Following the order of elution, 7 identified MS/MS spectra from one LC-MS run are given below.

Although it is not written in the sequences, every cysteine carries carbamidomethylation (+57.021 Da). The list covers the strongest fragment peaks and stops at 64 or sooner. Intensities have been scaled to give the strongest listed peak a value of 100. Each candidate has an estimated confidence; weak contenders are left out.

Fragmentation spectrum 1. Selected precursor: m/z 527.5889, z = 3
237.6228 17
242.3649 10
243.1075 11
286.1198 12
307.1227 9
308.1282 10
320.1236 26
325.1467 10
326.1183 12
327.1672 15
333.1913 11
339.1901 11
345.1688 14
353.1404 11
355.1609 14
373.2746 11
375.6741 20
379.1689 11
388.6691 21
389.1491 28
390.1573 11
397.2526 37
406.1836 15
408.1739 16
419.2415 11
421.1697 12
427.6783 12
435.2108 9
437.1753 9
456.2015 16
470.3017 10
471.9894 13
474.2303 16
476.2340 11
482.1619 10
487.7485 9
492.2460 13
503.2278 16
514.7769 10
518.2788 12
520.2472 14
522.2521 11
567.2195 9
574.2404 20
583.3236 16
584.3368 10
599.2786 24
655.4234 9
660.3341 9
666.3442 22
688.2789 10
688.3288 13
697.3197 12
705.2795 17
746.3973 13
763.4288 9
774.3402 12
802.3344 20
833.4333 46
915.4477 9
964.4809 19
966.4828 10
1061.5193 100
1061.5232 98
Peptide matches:
  FGDSIPMSYWHLK, high
Ion assignments: 320.1236 -> b(3), 389.1491 -> b(4)-H2O, 397.2526 -> y(3), 474.2303 -> y(7)-NH3 2+, 492.2460 -> a(5), 520.2472 -> b(5), 522.2521 -> y(8)-H2O 2+, 574.2404 -> SYWH internal, 583.3236 -> y(4), 599.2786 -> b(6)-H2O, 746.3973 -> y(5), 802.3344 -> PMSYWH internal, 833.4333 -> y(6), 964.4809 -> y(7), 1061.5232 -> y(8)

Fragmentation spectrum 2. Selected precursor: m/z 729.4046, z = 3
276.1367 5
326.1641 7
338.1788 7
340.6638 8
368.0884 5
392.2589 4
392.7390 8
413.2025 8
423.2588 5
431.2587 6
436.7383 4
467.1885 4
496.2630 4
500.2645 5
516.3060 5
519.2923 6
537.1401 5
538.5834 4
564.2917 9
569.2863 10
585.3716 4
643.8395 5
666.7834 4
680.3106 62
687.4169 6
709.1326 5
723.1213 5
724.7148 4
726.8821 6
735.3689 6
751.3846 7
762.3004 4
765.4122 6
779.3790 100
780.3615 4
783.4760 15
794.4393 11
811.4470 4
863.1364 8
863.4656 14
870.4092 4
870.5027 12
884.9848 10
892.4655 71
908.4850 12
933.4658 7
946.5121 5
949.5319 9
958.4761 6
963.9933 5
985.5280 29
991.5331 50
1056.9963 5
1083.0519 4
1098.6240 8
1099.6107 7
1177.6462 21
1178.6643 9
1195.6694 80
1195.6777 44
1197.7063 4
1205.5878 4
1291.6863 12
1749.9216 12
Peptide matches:
  HAQQSQVLVPLDSPGIEIVR, fairly high
Ion assignments: 340.6638 -> b(6) 2+, 413.2025 -> PLDS internal, 496.2630 -> b(9) 2+, 516.3060 -> y(4), 680.3106 -> b(6), 751.3846 -> a(7), 779.3790 -> b(7), 783.4760 -> y(7), 870.5027 -> y(8), 892.4655 -> b(8), 985.5280 -> y(9), 991.5331 -> b(9), 1098.6240 -> y(10), 1177.6462 -> y(11)-H2O, 1195.6694 -> y(11)

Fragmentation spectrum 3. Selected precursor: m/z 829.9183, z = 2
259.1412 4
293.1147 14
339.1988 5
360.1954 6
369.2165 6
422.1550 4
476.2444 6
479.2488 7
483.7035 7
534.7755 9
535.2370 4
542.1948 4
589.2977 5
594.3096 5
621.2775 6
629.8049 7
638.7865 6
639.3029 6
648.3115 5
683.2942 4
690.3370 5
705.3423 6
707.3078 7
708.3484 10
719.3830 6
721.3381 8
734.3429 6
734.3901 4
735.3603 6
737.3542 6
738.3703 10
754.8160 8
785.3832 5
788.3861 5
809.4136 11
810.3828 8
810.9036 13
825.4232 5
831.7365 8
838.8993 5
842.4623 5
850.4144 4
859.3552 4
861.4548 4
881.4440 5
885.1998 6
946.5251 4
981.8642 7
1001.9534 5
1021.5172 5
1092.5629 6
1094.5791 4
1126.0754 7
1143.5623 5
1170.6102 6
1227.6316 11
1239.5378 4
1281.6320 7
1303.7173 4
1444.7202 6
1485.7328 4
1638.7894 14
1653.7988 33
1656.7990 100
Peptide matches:
  LTYEELTAVYEATR, fairly high
Ion assignments: 259.1412 -> y(2)-NH3, 360.1954 -> b(3)-H2O, 476.2444 -> y(4), 639.3029 -> y(5), 721.3381 -> y(6)-NH3, 738.3703 -> y(6), 809.4136 -> y(7), 850.4144 -> b(7), 1281.6320 -> y(11), 1444.7202 -> y(12)

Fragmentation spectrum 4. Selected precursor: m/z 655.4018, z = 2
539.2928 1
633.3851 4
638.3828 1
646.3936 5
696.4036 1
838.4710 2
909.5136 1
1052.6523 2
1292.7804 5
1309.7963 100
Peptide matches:
  RTPVEIAAALIR, fairly high
Ion assignments: 646.3936 -> precursor-H2O 2+, 696.4036 -> b(6), 838.4710 -> b(8), 909.5136 -> b(9), 1052.6523 -> y(10), 1309.7963 -> precursor

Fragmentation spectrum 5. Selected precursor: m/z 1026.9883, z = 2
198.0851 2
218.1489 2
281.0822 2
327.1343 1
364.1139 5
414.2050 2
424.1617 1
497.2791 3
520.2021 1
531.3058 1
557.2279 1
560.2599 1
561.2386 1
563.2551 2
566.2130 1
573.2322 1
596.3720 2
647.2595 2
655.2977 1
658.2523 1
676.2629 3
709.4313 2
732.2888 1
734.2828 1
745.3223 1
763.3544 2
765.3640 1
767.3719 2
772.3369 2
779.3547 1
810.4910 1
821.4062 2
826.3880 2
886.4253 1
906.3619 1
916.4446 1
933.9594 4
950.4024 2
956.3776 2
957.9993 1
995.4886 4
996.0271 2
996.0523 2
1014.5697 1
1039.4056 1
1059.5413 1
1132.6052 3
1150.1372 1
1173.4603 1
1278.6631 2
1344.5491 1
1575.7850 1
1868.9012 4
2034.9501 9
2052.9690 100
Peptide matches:
  ADAGVDM(ox)TFDFGTLVAHAAK, fairly high
Ion assignments: 218.1489 -> y(2), 414.2050 -> b(5), 497.2791 -> y(5), 658.2523 -> b(7)-H2O, 676.2629 -> b(7), 709.4313 -> y(7), 810.4910 -> y(8), 906.3619 -> b(9)-H2O, 933.9594 -> y(18) 2+, 1014.5697 -> y(10), 1039.4056 -> b(10), 1344.5491 -> b(13), 1575.7850 -> y(15)-CH4SO, 2052.9690 -> precursor

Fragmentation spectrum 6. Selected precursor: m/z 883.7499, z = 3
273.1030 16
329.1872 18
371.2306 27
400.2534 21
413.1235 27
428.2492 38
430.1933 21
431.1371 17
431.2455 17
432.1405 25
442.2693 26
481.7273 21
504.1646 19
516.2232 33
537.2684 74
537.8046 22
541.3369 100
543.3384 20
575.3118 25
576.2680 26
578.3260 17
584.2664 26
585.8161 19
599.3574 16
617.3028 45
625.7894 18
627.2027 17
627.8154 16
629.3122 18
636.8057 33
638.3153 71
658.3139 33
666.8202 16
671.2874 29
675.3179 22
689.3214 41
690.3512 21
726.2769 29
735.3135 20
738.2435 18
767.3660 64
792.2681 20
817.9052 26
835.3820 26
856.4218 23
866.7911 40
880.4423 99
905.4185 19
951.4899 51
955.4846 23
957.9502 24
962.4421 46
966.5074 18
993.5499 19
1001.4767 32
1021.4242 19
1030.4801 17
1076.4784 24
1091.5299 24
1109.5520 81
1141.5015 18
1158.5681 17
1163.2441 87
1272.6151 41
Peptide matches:
  VSAIGLGCM(ox)GMGQVYGTALETGDAFK, fairly high
Ion assignments: 371.2306 -> b(4), 400.2534 -> a(5), 428.2492 -> b(5), 537.2684 -> y(5), 541.3369 -> b(6), 636.8057 -> y(12) 2+, 638.3153 -> y(6), 767.3660 -> y(7), 880.4423 -> y(8), 905.4185 -> b(9), 951.4899 -> y(9), 962.4421 -> b(10), 1091.5299 -> y(11)-H2O, 1109.5520 -> y(11), 1272.6151 -> y(12)

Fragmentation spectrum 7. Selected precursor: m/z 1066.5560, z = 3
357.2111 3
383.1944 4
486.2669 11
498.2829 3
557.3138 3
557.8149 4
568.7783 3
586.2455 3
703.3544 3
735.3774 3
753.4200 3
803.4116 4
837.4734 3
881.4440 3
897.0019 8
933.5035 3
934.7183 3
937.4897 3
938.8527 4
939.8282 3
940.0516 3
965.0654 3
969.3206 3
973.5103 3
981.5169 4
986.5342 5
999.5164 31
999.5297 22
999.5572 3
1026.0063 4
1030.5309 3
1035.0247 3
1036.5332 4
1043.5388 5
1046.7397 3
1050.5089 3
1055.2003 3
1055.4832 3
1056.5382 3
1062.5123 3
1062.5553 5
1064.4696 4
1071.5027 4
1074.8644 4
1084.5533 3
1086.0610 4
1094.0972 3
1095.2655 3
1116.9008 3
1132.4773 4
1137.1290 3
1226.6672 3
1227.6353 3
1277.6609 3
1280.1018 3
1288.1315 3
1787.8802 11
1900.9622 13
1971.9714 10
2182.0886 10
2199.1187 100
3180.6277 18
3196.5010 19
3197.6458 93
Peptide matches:
  TPLVDNIHCVNAAPADVLANIPVAM(ox)VPVDR, fairly high
Ion assignments: 383.1944 -> PADV internal, 486.2669 -> y(4), 703.3544 -> b(13) 2+, 753.4200 -> b(7), 803.4116 -> y(7), 897.0019 -> y(17) 2+, 981.5169 -> y(9)-H2O, 999.5297 -> y(9), 1035.0247 -> b(20)-NH3 2+, 1043.5388 -> b(20) 2+, 1050.5089 -> b(9), 1226.6672 -> y(11), 1787.8802 -> b(17), 1900.9622 -> b(18), 1971.9714 -> b(19), 2182.0886 -> b(21)-NH3, 2199.1187 -> b(21), 3197.6458 -> precursor

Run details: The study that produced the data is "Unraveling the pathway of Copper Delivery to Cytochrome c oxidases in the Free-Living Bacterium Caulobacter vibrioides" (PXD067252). This sample is of Caulobacter vibrioides NA1000 origin. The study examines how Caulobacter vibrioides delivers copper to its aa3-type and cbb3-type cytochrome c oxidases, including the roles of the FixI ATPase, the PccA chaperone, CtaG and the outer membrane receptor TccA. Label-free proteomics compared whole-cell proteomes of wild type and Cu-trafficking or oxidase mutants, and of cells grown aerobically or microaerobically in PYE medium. Experimental condition: strain: NA1000; material: whole cells. Digestion enzyme: trypsin. Acquisition was done on timsTOF Pro.